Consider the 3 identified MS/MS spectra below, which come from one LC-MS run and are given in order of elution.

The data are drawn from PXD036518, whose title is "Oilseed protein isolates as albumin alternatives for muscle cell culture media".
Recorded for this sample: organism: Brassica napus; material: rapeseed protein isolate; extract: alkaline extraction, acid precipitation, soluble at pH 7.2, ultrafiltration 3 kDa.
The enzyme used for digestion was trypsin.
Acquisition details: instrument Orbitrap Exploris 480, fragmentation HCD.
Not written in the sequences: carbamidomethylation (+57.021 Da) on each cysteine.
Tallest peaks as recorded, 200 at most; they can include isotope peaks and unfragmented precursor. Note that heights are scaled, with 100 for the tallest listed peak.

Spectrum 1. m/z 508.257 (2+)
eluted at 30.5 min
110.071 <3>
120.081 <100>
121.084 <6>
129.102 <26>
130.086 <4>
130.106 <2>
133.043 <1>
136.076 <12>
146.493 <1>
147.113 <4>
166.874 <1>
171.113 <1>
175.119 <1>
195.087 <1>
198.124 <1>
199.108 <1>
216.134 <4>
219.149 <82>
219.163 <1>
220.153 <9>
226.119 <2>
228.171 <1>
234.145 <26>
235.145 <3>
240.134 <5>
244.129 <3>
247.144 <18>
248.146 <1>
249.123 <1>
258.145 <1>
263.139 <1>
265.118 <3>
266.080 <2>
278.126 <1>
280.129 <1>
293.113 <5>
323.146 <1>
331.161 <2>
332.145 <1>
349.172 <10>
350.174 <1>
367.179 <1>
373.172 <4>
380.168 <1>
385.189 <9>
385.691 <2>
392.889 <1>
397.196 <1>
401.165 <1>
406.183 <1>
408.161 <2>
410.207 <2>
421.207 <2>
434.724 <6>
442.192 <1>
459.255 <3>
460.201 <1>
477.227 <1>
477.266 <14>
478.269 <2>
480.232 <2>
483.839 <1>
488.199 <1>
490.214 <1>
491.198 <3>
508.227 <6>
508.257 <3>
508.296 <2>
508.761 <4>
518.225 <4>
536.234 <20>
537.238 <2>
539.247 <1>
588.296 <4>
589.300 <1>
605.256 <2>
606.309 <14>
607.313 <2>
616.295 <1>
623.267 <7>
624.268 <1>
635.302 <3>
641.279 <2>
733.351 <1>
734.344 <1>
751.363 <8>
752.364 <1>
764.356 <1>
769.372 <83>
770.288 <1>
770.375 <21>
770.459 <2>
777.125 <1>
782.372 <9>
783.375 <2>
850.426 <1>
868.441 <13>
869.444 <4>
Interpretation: FVYEKDSK
ID confidence: firm, 99%
Modifications: none
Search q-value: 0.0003
Order not fixed by the main ion series: none
Annotated peaks:
m/z 147.113: y1
m/z 234.145: y2
m/z 349.172: y3
m/z 477.266: y4
m/z 606.309: y5
m/z 769.372: y6
m/z 385.189: y6^2
m/z 868.441: y7
m/z 434.724: y7^2
m/z 247.144: b2
m/z 410.207: b3
m/z 539.247: b4
m/z 782.372: b6
m/z 129.102: y1-H2O
m/z 130.086: y1-NH3
m/z 216.134: y2-H2O
m/z 331.161: y3-H2O
m/z 332.145: y3-NH3
m/z 459.255: y4-H2O
m/z 588.296: y5-H2O
m/z 751.363: y6-H2O
m/z 850.426: y7-H2O
m/z 764.356: b6-H2O
m/z 219.149: a2
m/z 508.257: prec^2
m/z 235.145: internal-VY-CO
m/z 240.134: internal-EK-H2O
m/z 244.129: internal-KD
m/z 258.145: internal-EK
m/z 263.139: internal-VY
m/z 265.118: internal-YE-CO
m/z 293.113: internal-YE
m/z 373.172: internal-EKD
m/z 421.207: internal-YEK
m/z 460.201: internal-EKDS
m/z 536.234: internal-YEKD
m/z 120.081: F immonium
m/z 136.076: Y immonium
m/z 121.084: F immonium isotope
m/z 130.106: y1-H2O isotope
m/z 220.153: a2 isotope
m/z 248.146: b2 isotope
m/z 350.174: y3 isotope
m/z 385.691: y6^2 isotope
m/z 478.269: y4 isotope
m/z 508.761: prec^2 isotope
m/z 537.238: internal-YEKD isotope
m/z 589.300: y5-H2O isotope
m/z 607.313: y5 isotope
m/z 752.364: y6-H2O isotope
m/z 770.375: y6 isotope
m/z 783.375: b6 isotope
m/z 869.444: y7 isotope

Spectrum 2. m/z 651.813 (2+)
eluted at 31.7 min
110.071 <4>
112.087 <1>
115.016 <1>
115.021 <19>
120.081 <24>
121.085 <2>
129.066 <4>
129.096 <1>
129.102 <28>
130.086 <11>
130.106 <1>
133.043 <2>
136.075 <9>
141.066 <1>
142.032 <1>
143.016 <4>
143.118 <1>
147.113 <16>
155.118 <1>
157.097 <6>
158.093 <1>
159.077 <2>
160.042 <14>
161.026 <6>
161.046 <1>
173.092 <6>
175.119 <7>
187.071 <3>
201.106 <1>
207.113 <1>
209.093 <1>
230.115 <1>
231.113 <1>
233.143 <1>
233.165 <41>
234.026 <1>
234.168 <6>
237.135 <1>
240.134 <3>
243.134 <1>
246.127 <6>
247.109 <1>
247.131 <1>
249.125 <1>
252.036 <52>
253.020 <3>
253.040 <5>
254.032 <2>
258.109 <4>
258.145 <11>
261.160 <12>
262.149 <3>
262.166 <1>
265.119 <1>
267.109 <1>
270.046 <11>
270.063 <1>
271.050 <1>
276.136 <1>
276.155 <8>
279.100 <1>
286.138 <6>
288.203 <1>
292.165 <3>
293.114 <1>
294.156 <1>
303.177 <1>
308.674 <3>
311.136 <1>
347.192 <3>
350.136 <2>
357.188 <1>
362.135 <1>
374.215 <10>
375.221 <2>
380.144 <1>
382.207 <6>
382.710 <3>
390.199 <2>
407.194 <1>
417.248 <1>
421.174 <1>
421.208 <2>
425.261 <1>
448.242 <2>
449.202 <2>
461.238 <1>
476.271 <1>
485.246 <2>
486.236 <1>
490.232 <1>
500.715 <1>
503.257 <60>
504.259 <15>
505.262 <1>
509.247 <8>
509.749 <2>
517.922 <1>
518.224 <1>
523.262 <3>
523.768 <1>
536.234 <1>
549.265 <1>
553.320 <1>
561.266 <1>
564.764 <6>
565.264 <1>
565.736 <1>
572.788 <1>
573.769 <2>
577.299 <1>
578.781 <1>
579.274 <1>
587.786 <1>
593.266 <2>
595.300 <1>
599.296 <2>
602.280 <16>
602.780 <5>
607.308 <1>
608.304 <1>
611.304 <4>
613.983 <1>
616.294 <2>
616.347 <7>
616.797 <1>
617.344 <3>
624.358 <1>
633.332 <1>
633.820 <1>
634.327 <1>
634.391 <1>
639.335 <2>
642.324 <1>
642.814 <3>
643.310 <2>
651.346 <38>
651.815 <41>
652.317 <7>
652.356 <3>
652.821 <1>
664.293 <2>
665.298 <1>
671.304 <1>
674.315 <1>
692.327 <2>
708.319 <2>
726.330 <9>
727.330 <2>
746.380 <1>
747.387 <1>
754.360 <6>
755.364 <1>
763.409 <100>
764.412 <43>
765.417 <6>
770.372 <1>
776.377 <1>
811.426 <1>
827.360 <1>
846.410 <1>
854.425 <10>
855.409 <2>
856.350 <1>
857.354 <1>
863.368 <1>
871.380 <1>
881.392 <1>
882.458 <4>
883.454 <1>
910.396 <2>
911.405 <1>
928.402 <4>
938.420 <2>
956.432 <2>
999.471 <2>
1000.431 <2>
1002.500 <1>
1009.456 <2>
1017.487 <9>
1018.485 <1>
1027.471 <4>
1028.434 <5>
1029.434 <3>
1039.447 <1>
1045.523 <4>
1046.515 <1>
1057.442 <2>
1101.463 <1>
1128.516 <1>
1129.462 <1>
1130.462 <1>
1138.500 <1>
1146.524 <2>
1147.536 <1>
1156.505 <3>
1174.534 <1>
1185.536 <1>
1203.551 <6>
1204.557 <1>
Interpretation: VGEYKDYTAEK
ID confidence: firm, 99%
Modifications: none
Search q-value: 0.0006
Order not fixed by the main ion series: none
Annotated peaks:
m/z 147.113: y1
m/z 276.155: y2
m/z 347.192: y3
m/z 448.242: y4
m/z 611.304: y5
m/z 726.330: y6
m/z 854.425: y7
m/z 1017.487: y8
m/z 509.247: y8^2
m/z 1146.524: y9
m/z 573.769: y9^2
m/z 1203.551: y10
m/z 602.280: y10^2
m/z 157.097: b2
m/z 286.138: b3
m/z 449.202: b4
m/z 577.299: b5
m/z 692.327: b6
m/z 956.432: b8
m/z 1027.471: b9
m/z 1156.505: b10
m/z 130.086: y1-NH3
m/z 708.319: y6-H2O
m/z 999.471: y8-H2O
m/z 1128.516: y9-H2O
m/z 564.764: y9-H2O^2
m/z 1185.536: y10-H2O
m/z 674.315: b6-H2O
m/z 938.420: b8-H2O
m/z 1009.456: b9-H2O
m/z 1138.500: b10-H2O
m/z 129.102: a2
m/z 258.145: a3
m/z 421.208: a4
m/z 642.814: prec-H2O^2
m/z 651.815: prec^2
m/z 350.136: internal-GEY
m/z 362.135: internal-DYT-H2O
m/z 380.144: internal-DYT
m/z 407.194: internal-YKD
m/z 536.234: internal-EYKD
m/z 136.075: Y immonium
m/z 130.106: a2 isotope
m/z 509.749: y8^2 isotope
m/z 565.264: y9-H2O^2 isotope
m/z 602.780: y10^2 isotope
m/z 643.310: prec-H2O^2 isotope
m/z 652.317: prec^2 isotope
m/z 652.821: prec^2 2nd isotope
m/z 727.330: y6 isotope
m/z 1018.485: y8 isotope
m/z 1147.536: y9 isotope
m/z 1204.557: y10 isotope

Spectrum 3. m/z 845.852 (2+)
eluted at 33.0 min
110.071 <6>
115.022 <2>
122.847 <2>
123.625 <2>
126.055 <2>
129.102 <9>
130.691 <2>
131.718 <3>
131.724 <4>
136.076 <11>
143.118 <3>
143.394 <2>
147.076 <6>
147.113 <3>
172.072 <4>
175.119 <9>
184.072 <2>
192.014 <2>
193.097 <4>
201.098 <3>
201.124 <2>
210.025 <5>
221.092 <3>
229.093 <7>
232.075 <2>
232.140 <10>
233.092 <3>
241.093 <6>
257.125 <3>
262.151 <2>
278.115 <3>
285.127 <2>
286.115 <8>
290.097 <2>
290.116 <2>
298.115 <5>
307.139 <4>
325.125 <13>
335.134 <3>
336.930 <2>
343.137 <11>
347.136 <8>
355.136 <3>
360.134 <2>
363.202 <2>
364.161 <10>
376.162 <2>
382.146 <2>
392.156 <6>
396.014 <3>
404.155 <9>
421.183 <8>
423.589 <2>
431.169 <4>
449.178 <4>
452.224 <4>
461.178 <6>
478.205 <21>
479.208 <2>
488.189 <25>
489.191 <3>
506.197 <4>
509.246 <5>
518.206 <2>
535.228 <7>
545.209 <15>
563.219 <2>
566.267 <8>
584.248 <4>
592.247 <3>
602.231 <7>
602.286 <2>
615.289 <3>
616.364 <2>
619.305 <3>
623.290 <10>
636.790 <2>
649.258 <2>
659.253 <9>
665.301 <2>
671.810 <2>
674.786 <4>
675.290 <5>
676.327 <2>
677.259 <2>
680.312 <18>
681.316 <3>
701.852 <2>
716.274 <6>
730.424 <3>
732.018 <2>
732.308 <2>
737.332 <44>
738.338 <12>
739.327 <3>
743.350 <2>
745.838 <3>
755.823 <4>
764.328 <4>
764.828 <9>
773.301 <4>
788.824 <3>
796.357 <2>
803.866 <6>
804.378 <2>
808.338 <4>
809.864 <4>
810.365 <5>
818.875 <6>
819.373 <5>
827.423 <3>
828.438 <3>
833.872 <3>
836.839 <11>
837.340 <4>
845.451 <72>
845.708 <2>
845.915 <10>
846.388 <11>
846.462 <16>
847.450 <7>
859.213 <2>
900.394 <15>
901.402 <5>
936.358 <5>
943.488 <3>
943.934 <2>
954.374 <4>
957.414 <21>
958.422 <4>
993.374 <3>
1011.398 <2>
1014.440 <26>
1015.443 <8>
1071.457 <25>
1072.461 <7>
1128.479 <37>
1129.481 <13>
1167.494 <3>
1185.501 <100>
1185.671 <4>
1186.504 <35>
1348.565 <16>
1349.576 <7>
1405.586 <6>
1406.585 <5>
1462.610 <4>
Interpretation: GGGGGGYGGGGGYGGGGGGYGR
ID confidence: firm, 99%
Modifications: none
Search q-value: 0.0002
Order not fixed by the main ion series: G19-Y20
Annotated peaks:
m/z 175.119: y1
m/z 232.140: y2
m/z 452.224: y4
m/z 509.246: y5
m/z 566.267: y6
m/z 623.290: y7
m/z 680.312: y8
m/z 737.332: y9
m/z 900.394: y10
m/z 957.414: y11
m/z 1014.440: y12
m/z 1071.457: y13
m/z 1128.479: y14
m/z 1185.501: y15
m/z 1348.565: y16
m/z 674.786: y16^2
m/z 1405.586: y17
m/z 1462.610: y18
m/z 788.824: y20^2
m/z 172.072: b3
m/z 229.093: b4
m/z 286.115: b5
m/z 343.137: b6
m/z 506.197: b7
m/z 563.219: b8
m/z 677.259: b10
m/z 954.374: b13
m/z 1011.398: b14
m/z 325.125: b6-H2O
m/z 488.189: b7-H2O
m/z 545.209: b8-H2O
m/z 602.231: b9-H2O
m/z 659.253: b10-H2O
m/z 716.274: b11-H2O
m/z 773.301: b12-H2O
m/z 936.358: b13-H2O
m/z 993.374: b14-H2O
m/z 201.098: a4
m/z 478.205: a7
m/z 535.228: a8
m/z 836.839: prec-H2O^2
m/z 193.097: internal-GY-CO
m/z 221.092: internal-GY
m/z 278.115: internal-GGY
m/z 335.134: internal-GGGY
m/z 136.076: Y immonium
m/z 479.208: a7 isotope
m/z 489.191: b7-H2O isotope
m/z 675.290: y16^2 isotope
m/z 681.316: y8 isotope
m/z 738.338: y9 isotope
m/z 837.340: prec-H2O^2 isotope
m/z 901.402: y10 isotope
m/z 958.422: y11 isotope
m/z 1015.443: y12 isotope
m/z 1072.461: y13 isotope
m/z 1129.481: y14 isotope
m/z 1186.504: y15 isotope
m/z 1349.576: y16 isotope
m/z 1406.585: y17 isotope